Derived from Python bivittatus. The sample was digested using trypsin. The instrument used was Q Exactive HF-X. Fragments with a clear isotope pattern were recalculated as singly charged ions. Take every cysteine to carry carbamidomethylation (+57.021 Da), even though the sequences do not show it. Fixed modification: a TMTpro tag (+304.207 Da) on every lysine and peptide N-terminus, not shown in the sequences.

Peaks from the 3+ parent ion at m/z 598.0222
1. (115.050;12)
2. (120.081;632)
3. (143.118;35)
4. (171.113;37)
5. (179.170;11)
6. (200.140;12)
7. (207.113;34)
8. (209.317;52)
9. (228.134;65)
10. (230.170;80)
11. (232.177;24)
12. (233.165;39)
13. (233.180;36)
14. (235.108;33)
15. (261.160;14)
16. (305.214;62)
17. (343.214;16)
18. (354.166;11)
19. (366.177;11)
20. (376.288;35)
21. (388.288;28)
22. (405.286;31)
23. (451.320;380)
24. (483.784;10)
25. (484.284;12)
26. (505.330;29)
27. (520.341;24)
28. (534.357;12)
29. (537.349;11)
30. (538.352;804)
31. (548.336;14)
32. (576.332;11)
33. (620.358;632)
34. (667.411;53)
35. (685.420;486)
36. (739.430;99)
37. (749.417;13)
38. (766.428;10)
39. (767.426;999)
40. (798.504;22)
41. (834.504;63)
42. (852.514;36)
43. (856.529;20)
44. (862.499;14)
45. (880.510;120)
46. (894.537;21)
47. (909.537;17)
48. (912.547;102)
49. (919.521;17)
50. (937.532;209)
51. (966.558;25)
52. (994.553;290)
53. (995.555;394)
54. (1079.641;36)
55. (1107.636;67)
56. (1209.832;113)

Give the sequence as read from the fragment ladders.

In neutral form, the 3+ precursor at m/z 598.0222 has a mass of 1791.045 Da.

Start at 19.018 (water plus a proton) and follow the y series from the C-terminus:
y1 451.320: +432.302 = K(+304.21)
y2 538.352: +87.032 = S
y3 685.420: +147.068 = F
y4 798.504: +113.084 = L/I
y? 912.547: +114.043 = possibly N, or G + G
Remainder from the last y ion to MH+: 879.51 = a gap, left open

b ions in order from the N-terminus, measured from a proton (1.007):
b2 505.330: +504.323 = a mass that would fit L/I + S, or T + V, after taking off the terminal +304.21
b3 620.358: +115.028 = D
b4 767.426: +147.068 = F
b5 880.510: +113.084 = L/I
b6 937.532: +57.022 = G
b7 994.553: +57.021 = G
b8 1107.636: +113.083 = L/I
Last b ion to whole peptide (MH+, less water): 666.41 = a gap, left open

The steps fix [504.323 Da]DFLGGLFSK, where a mass stands for residues that they leave open. Each L may be isoleucine.

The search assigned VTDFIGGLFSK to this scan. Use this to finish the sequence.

(+304.21)-VT weighs 504.323, for the gap of 504.323.
The whole peptide comes to 1791.043 Da, against 1791.045 measured.

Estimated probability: 0.99
Assigned peaks:
- int. GG, 115.050
- imm F, 120.081
- int. IG-CO, 143.118
- int. IG, 171.113
- int. FS-CO, 207.113
- int. IGG, 228.134
- int. FI-CO, 233.165
- int. FS, 235.108
- int. FI, 261.160
- whole tag, 305.214
- y3 2+, 343.214
- a1, 376.288
- y1, 451.320
- b2, 505.330
- y2-H2O, 520.341
- y2, 538.352
- b3, 620.358
- y3-H2O, 667.411
- y3, 685.420
- a4, 739.430
- b4-H2O, 749.417
- b4, 767.426
- y4, 798.504
- a5, 852.514
- b5-H2O, 862.499
- b5, 880.510
- y6-H2O, 894.537
- a6, 909.537
- y6, 912.547
- b6-H2O, 919.521
- b6, 937.532
- a7, 966.558
- b7, 994.553
- a8, 1079.641
- b8, 1107.636